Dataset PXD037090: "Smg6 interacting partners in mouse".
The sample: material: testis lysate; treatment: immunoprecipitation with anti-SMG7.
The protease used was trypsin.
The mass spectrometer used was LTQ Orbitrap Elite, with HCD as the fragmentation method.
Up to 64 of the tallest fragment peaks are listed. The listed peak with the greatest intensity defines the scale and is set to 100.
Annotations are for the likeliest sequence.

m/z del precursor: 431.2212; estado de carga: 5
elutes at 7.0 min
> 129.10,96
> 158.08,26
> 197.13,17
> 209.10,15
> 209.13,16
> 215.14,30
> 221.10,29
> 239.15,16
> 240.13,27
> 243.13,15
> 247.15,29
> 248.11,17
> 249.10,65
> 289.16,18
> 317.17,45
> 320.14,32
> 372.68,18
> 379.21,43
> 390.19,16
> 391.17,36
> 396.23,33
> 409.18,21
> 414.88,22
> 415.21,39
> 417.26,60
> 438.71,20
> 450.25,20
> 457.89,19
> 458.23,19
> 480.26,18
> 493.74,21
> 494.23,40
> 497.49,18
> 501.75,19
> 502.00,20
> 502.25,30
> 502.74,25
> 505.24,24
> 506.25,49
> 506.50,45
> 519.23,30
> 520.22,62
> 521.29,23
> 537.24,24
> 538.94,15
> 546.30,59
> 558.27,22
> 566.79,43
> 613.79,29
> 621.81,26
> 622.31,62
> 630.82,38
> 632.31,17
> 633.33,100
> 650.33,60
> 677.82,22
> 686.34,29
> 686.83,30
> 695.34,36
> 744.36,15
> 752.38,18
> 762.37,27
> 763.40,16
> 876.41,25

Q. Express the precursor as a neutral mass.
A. Using (m/z − 1.00728) × 5, the mass is 2151.070 Da.

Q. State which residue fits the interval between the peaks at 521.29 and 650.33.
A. The gap equals 129.04 and corresponds to glutamate (E), which has a residue mass of 129.04.

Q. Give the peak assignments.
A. 417.26 y3 +NRK | 209.13 y3²⁺ | 546.30 y4 +E | 633.33 y5 +S | 317.17 y5²⁺ | 762.37 y6 +E | 876.41 y7 +N | 438.71 y7²⁺ | 502.74 y8²⁺ +Q | 566.79 y9²⁺ +K | 630.82 y10²⁺ +Q | 695.34 y11²⁺ +E | 379.21 b3 +LQH | 450.25 b4 +A | 521.29 b5 +A | 650.33 b6 +E | 129.10 y1-H2O | 744.36 y6-H2O | 372.68 y6-H2O²⁺ | 493.74 y8-H2O²⁺ | 494.23 y8-NH3²⁺ | 558.27 y9-NH3²⁺ | 621.81 y10-H2O²⁺ | 622.31 y10-NH3²⁺ | 686.34 y11-H2O²⁺ | 686.83 y11-NH3²⁺ | 632.31 b6-H2O | 502.25 b9-NH3²⁺ | 209.10 int. HA | 215.14 int. EL-CO | 243.13 int. EL | 409.18 int. HAAE

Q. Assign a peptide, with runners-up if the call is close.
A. LQHAAELEQKQNESENRK - high

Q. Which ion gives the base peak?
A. m/z 633.33 is labelled y5, which refers to the last 5 residues (SENRK), charge 1+.

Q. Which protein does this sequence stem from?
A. Inositol 1,4,5-trisphosphate-gated calcium channel ITPR2 (Itpr2, Q9Z329), residues 92 to 109.

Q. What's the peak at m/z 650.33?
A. The peak at m/z 650.33 comes from b6, that is, the first 6 residues (LQHAAE), charge 1+.

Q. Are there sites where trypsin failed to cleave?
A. Uncut after K10 and R17; total 2.